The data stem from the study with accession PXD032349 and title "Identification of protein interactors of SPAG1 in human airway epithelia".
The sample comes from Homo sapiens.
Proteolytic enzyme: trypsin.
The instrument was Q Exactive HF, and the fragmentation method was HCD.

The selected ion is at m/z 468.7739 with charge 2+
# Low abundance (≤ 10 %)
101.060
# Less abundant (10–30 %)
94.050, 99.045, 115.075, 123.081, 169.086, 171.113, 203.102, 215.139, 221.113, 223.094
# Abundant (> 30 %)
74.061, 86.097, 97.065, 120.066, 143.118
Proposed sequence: GLLTLFATT - probable
Modifications: none
Chemical formula: C44H73N9O13
Calculated monoisotopic mass: 935.5328 Da
Error: +0.5 ppm
Explained intensity: 70%
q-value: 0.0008
Order not fixed by the main ion series: G1-L2, L3-A7
Assignments: [(74.061, "immonium T"), (86.097, "immonium L/I"), (120.066, "y1"), (143.118, "a2"), (171.113, "b2"), (203.102, "y2-H2O"), (215.139, "int LT"), (221.113, "y2")]